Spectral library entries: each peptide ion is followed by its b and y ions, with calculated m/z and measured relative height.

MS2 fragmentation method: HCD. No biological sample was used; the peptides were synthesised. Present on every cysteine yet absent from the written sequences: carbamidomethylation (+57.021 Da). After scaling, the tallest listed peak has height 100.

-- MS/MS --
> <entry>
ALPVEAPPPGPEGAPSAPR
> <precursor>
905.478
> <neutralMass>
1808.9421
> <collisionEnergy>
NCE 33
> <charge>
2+
mass/charge | int | label
--- | --- | ---
175.119 | 7 | y1
185.128 | 1 | b2
272.172 | 1 | y2
282.181 | 4 | b3
381.250 | 1 | b4
441.227 | 3 | y9^2
510.292 | 3 | b5
518.265 | 13 | y11^2
527.294 | 6 | y5
566.791 | 40 | y12^2
581.329 | 5 | b6
598.331 | 1 | y6
615.317 | 64 | y13^2
650.836 | 1 | y14^2
655.352 | 5 | y7
775.435 | 1 | b8
813.418 | 4 | y17^2
881.448 | 4 | y9
938.469 | 4 | y10
1035.522 | 20 | y11
1132.575 | 31 | y12
1229.627 | 100 | y13
1300.664 | 15 | y14
1429.707 | 9 | y15
1528.775 | 2 | y16
1625.828 | 1 | y17

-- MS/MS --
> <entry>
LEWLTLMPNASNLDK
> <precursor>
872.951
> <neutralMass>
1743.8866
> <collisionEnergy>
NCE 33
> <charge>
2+
mass/charge | int | label
--- | --- | ---
147.113 | 3 | y1
243.134 | 21 | b2
262.140 | 5 | y2
375.224 | 3 | y3
429.213 | 27 | b3
429.719 | 1 | y8^2
489.267 | 8 | y4
495.240 | 1 | y9^2
542.297 | 6 | b4
576.299 | 13 | y5
643.345 | 5 | b5
647.336 | 8 | y6
756.429 | 3 | b6
761.379 | 5 | y7
858.432 | 100 | y8
989.472 | 41 | y9
1102.556 | 22 | y10
1203.604 | 36 | y11
1316.688 | 11 | y12
1502.767 | 2 | y13

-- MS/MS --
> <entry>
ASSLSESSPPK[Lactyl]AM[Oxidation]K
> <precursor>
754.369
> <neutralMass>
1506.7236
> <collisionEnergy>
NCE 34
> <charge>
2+
mass/charge | int | label
--- | --- | ---
147.113 | 4 | y1
159.076 | 8 | b2
246.108 | 16 | b3
294.148 | 8 | y2
365.185 | 19 | y3
662.354 | 15 | y5
759.407 | 100 | y6
846.439 | 20 | y7
933.471 | 33 | y8
1062.514 | 14 | y9
1149.546 | 32 | y10

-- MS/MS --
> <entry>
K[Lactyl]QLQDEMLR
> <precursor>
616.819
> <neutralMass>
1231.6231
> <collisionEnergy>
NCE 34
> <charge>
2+
mass/charge | int | label
--- | --- | ---
175.119 | 17 | y1
288.203 | 6 | y2
329.182 | 36 | b2
396.189 | 1 | y6^2
419.243 | 6 | y3
442.266 | 12 | b3
548.286 | 17 | y4
570.325 | 1 | b4
663.313 | 21 | y5
685.352 | 1 | b5
791.372 | 36 | y6
814.394 | 1 | b6
904.456 | 100 | y7
1032.514 | 21 | y8